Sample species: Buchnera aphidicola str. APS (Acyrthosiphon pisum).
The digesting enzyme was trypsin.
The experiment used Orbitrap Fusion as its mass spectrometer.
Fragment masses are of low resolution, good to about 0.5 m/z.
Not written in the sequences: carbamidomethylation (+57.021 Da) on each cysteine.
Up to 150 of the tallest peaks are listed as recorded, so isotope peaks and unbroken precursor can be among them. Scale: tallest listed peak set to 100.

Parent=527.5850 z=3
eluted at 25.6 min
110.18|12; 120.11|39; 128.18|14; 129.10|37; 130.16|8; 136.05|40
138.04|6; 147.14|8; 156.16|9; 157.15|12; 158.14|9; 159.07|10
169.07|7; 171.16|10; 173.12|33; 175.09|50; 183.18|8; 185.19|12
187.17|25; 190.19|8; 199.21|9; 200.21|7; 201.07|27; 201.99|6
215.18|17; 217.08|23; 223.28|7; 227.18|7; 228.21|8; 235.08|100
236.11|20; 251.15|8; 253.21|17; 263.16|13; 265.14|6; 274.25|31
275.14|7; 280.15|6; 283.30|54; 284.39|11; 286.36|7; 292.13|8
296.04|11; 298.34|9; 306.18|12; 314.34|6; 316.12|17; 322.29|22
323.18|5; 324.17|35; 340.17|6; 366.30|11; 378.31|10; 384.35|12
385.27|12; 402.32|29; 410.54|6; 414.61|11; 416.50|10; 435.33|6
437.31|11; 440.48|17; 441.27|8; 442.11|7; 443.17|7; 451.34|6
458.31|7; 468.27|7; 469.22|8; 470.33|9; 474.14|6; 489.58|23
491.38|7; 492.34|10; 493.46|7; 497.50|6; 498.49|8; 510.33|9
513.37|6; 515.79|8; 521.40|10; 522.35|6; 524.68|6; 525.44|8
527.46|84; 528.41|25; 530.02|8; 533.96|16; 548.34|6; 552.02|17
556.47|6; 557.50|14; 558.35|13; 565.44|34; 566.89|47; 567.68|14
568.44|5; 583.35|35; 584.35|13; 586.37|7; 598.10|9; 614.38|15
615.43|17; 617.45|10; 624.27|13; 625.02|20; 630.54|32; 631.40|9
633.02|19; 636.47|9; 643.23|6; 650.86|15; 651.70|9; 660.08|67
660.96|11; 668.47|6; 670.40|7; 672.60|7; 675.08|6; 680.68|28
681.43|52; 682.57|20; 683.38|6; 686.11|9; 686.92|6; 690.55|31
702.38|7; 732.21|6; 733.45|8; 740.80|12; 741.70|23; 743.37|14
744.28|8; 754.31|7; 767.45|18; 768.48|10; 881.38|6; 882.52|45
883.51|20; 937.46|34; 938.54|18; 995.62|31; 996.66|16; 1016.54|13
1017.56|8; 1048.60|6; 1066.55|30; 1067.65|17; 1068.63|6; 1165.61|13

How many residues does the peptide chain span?
Residues: 13.

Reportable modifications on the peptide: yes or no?
No, nothing to report.

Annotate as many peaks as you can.
y1 +R	175.09
y2 +V	274.25
y3 +K	402.32
y4 +Y	565.44
y4^2+	283.30
y6 +SD	767.45
y7 +D	882.52
y8 +L	995.62
y8^2+	498.49
y9^2+ +H	566.89
y11^2+ +AD	660.08
y12^2+ +F	733.45
b2 +DF	263.16
b5 +ADH	586.37
b8^2+ +LDS	451.34
b9 +D	1016.54
y1-H2O	157.15
a2	235.08
a3	306.18
y6^2+ or y3-H2O	384.35
immonium H	110.18
immonium F	120.11
immonium Y	136.05
y6 iso1	768.48
y7 iso1	883.51
y8 iso1	996.66
b9 iso1	1017.56

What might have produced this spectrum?
DFADHLDSDYKVR 99%

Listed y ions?
y1, y2, y3, y4, y6, y7, y8, y9, y11 and y12.

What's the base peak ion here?
m/z 235.08, ion a2, the first 2 residues (DF), charge 1+, minus CO.

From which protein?
Small ribosomal subunit protein uS3 (rpsC, P57585), residues 28 to 40.

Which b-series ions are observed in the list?
b2, b5, b8 and b9.